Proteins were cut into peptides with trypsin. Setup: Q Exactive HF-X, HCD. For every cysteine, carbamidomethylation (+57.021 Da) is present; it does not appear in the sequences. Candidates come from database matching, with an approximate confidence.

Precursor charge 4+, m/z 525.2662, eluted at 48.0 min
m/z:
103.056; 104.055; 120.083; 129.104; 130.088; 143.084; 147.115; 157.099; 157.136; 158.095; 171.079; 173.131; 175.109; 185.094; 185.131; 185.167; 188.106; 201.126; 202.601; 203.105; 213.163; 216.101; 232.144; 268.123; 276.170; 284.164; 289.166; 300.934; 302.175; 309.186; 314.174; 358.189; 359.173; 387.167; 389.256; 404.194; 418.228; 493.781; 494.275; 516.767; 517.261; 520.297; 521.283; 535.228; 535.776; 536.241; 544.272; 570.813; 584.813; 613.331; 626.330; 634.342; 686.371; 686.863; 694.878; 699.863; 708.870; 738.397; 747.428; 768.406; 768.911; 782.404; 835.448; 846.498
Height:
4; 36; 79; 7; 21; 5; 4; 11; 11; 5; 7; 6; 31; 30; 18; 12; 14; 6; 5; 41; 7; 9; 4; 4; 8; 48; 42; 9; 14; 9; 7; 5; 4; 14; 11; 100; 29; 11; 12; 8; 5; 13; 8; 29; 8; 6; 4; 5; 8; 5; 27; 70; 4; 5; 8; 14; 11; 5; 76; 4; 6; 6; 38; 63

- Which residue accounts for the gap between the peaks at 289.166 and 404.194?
  Measured gap 115.028 versus residue mass 115.027: a match to asparagine (N) with deamidation.

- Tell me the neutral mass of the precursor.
  The expression (m/z − 1.00728) × 4 evaluates to 2097.036 Da.

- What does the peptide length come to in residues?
  The peptide is 18 residues long.

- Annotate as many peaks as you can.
  232.144 = y2, 289.166 = y3, 404.194 = y4, 202.601 = y4++, 535.228 = y5, 268.123 = y5++, 185.131 = b2, 314.174 = b3, 544.272 = b5, 584.813 = b10++, 708.870 = b12++, 782.404 = b13++, 158.095 = y1-NH3, 387.167 = y4-NH3, 626.330 = b11-H2O++, 699.863 = b12-H2O++, 157.136 = a2, 104.055 = immonium M, 120.083 = immonium F

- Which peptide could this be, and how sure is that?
  IAETEKYPHVTFFMN[Deamidated]GGR
ID confidence: 0.99